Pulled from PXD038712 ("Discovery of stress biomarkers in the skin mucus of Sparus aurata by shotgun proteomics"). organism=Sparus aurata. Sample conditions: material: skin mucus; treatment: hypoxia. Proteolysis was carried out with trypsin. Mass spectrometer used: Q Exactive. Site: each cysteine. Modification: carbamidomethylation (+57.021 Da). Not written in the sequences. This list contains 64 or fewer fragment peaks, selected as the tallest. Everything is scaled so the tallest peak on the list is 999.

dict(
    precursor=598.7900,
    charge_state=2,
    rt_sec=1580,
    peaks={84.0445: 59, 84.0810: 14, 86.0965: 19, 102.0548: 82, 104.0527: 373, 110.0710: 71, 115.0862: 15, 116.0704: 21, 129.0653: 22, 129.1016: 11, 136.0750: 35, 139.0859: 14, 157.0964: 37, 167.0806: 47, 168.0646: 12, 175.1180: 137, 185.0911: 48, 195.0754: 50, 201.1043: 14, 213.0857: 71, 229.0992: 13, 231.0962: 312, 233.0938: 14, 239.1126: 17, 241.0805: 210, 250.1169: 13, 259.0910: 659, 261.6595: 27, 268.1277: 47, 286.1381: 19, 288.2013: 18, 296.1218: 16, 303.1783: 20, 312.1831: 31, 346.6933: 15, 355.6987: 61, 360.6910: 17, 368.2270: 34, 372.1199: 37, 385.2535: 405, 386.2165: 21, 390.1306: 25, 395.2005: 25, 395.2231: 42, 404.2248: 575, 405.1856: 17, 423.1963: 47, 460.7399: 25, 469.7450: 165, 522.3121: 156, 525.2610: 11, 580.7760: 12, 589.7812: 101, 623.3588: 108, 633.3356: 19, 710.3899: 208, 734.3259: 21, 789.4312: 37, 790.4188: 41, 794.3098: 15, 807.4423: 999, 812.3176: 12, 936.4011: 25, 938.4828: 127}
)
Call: EEMPSTHPIR
Probability correct: 99%
Calculated monoisotopic mass: 1195.5656 Da | Mass error: -0.1 ppm | Share of listed intensity explained: 92% | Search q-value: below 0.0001 | Protein: 14-3-3 domain-containing protein (ywhaz, A0A671TNW1) | Location: 159-168 | Order taken from the database: none
Marked peaks: imm E-H2O (84.0445), imm L/I (86.0965), a_1 (102.0548), imm M (104.0527), imm H (110.0710), int(PS-CO) (157.0964), int(PS-H2O) (167.0806), y_1 (175.1180), int(PS) (185.0911), int(MP-CO) (201.1043), int(MP) (229.0992), a_2 (231.0962), int(TH) (239.1126), b_2-H2O (241.0805), b_2 (259.0910), int(PST-H2O) (268.1277), int(PST) (286.1381), y_2 (288.2013), y_5-H2O²⁺ (303.1783), y_5²⁺ (312.1831), y_6-H2O²⁺ (346.6933), y_6²⁺ (355.6987), y_3-NH3 (368.2270), b_3-H2O (372.1199), y_3 (385.2535), b_3 (390.1306), y_7-H2O²⁺ (395.2231), y_7²⁺ (404.2248), int(PSTH) (423.1963), y_8-H2O²⁺ (460.7399), y_8²⁺ (469.7450), y_4 (522.3121), y_9-H2O²⁺ (525.2610), parent-H2O²⁺ (589.7812), y_5 (623.3588), int(PSTHPI) (633.3356), y_6 (710.3899), y_7-H2O (789.4312), y_7-NH3 (790.4188), b_7-H2O (794.3098), y_7 (807.4423), b_7 (812.3176), y_8 (938.4828)